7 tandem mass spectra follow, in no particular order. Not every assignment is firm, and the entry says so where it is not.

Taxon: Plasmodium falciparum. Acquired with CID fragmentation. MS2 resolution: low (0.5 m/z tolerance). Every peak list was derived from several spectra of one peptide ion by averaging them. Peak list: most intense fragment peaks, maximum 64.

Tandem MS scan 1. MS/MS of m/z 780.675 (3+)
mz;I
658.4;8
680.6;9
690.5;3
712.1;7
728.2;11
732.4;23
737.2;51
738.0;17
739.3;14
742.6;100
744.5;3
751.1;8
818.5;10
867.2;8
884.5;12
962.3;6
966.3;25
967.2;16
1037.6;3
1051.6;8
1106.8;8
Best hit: KNS(ph)YQSIC(cam)NNYTEHLNFK
Posterior probability: 0.45
Close rivals: KNSYQS(ph)IC(cam)NNYTEHLNFK 0.20; KNSY(ph)QSIC(cam)NNYTEHLNFK 0.15; KNSYQSIC(cam)NNYT(ph)EHLNFK 0.05; other 0.15
What each peak is (best match): y5+ 658.4, y8+ 1051.6, y14++ 884.5, y15++ 966.3, y17++ 1106.8, b6-H3PO4+ 690.5, b12-H3PO4++ 728.2

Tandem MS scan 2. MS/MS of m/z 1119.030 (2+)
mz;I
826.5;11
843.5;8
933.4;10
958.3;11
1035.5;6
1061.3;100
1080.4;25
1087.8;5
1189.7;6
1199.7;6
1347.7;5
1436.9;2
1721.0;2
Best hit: HSNLMLEDLDKS(ph)QEEIKK
Posterior probability: 0.50
Close rivals: HS(ph)NLMLEDLDKSQEEIKK 0.40
What each peak is (best match): y7-H3PO4+ 843.5, y10-H3PO4+ 1199.7, y16-H3PO4++ 958.3, b9-H2O+ 1035.5, b16-H3PO4++ 933.4

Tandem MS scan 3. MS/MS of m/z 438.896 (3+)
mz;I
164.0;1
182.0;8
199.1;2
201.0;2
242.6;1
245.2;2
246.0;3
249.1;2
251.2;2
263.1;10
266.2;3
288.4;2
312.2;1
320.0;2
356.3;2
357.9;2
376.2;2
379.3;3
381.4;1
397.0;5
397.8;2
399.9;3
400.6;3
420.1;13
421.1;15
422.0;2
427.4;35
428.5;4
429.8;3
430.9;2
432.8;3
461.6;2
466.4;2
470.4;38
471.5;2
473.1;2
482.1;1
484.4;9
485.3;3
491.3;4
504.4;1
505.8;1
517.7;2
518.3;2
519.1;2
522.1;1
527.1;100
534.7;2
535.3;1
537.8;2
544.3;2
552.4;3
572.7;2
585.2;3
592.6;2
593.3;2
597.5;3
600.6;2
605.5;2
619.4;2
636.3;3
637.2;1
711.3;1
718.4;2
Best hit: DM(ox)IDINLSIHK
Posterior probability: 0.99
Calculated monoisotopic mass: 1313.6649 Da
Bond coverage: 6 of 10
Protein match: High molecular weight rhoptry protein 2 (RhopH2, C0H571)
What each peak is: y4+ 484.4, y5+ 597.5, y8++ 470.4, y9++ 527.1, y10++ 600.6, b2+ 263.1, b3+ 376.2, b4+ 491.3, b6+ 718.4, y2-H2O+ 266.2, y3-H2O+ 379.3, y4-H2O+ 466.4, b2-H2O+ 245.2, y4+ M+1 485.3

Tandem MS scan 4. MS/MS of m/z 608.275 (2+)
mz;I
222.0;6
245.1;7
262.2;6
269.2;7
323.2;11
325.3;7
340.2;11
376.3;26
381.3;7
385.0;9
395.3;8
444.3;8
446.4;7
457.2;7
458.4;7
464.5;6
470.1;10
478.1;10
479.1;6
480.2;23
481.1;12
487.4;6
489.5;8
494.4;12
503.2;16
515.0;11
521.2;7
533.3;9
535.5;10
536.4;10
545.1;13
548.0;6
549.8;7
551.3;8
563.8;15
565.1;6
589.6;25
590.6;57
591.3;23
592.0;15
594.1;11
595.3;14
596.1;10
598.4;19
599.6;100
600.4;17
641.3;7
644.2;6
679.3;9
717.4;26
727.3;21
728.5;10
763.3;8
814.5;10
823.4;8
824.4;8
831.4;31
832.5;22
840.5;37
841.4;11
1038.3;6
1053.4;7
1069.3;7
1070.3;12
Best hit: C(pyrocam)IQNNNINDK
Posterior probability: 0.99
Calculated monoisotopic mass: 1214.5350 Da
Bond coverage: 7 of 9
What each peak is: y2+ 262.2, y3+ 376.3, y6+ 717.4, y7+ 831.4, y8++ 480.2, b3+ 385.0, b6+ 727.3, b7+ 840.5, b9+ 1069.3, y2-NH3+ 245.1, b7-NH3+ 823.4, parent-H2O++ 599.6, y7+ M+1 832.5, b7+ M+1 841.4

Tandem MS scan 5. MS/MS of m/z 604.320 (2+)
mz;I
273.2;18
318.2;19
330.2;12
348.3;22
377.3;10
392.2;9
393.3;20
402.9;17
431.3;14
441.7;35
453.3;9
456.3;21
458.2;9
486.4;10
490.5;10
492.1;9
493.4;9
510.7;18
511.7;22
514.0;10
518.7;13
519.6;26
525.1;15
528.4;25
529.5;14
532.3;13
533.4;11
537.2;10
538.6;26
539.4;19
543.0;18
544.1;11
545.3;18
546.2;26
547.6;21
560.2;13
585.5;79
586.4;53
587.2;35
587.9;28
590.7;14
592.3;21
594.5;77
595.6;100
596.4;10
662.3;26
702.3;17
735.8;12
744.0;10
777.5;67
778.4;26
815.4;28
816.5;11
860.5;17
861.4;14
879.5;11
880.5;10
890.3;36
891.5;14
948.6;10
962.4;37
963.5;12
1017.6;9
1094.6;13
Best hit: LGFIDSQVSNK
Posterior probability: 0.99
Calculated monoisotopic mass: 1206.6245 Da
Bond coverage: 5 of 10
What each peak is: y3+ 348.3, y6+ 662.3, y7+ 777.5, y8+ 890.3, y10+ 1094.6, b3+ 318.2, b4+ 431.3, b5+ 546.2, b8+ 860.5, y3-H2O+ 330.2, parent-H2O++ 595.6, y7+ M+1 778.4, y8+ M+1 891.5

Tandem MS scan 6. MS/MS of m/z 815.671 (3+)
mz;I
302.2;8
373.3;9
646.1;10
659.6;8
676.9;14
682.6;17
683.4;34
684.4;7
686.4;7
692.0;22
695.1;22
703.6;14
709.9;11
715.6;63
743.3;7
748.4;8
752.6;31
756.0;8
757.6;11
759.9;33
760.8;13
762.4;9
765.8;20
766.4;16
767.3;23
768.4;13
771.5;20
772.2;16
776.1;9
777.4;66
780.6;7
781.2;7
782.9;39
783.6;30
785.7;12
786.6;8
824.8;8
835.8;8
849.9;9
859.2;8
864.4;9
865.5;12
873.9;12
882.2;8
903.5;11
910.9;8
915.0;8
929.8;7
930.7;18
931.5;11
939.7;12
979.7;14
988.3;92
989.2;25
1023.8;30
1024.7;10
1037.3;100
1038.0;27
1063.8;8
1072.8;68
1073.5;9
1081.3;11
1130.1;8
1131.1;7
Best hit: WDAPDDELDNDNSS(ph)ARLFER
Posterior probability: 0.45
Close rivals: WDAPDDELDNDNS(ph)SARLFER 0.40
What each peak is (best match): y11++ 695.1, y12++ 752.6, y14++ 873.9, y16+++ 659.6, y17++ 1037.3, y18++ 1072.8, y18+++ 715.6, y19++ 1130.1, b2+ 302.2, b3+ 373.3, y11-H3PO4++ 646.1, y12-H2O++ 743.3, y13-H3PO4++ 759.9, y14-H3PO4++ 824.8, y16++ or y17-H3PO4++ 988.3, parent-H3PO4+++ 782.9

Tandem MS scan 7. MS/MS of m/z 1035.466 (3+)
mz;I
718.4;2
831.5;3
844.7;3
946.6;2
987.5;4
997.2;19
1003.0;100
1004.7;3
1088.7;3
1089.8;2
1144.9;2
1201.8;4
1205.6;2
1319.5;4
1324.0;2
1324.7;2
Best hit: KKLEEDLES(ph)NKYDIDEEDLLEDEGR
Posterior probability: 0.80
Close rivals: KKLEEDLESNKY(ph)DIDEEDLLEDEGR 0.10
What each peak is (best match): y6+ 718.4, y7+ 831.5, y8+ 946.6, b18-H3PO4++ 1088.7, b20-H3PO4++ 1201.8, b22-H3PO4++ 1324.0, parent-H3PO4+++ 1003.0